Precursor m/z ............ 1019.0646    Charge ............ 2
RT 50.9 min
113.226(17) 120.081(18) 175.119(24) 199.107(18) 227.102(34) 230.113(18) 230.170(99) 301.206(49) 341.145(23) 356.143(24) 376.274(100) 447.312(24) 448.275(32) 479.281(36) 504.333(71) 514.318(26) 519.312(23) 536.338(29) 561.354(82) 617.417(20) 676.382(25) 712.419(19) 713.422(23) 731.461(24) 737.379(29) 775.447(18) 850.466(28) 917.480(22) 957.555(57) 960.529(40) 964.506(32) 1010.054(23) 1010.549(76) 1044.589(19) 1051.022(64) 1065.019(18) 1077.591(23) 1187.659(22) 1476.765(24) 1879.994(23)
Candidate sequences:
1. [TMT6plex]-AFAW[Dioxidation]LNLGQVDNAK[TMT6plex], 90%
Elemental formula: C87[13C]8H147N21[15N]2O26
Calculated monoisotopic mass: 2036.1097 Da
Precursor mass error: +2.4 ppm
Share of listed intensity explained: 56%
Bond coverage: 12 of 13
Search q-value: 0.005
Fragment annotation:
y1	376.27
y2	447.31
y3	561.35
y4	676.38
y5	775.45
y7	960.53
y9	1187.66
b1	301.21
b2	448.28
b3	519.31
b4	737.38
b5	850.47
b6	964.51
b7	1077.59
b11	1476.77
precursor-H2O^2+	1010.05
precursor-NH3^2+	1010.55
F immonium	120.08
cleaved tag	230.17

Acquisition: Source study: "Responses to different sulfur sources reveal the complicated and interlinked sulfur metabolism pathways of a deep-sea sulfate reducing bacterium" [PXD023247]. Taxonomy: Oceanidesulfovibrio marinus. Protease: trypsin. Fragmentation by HCD; spectra measured on Q Exactive Plus.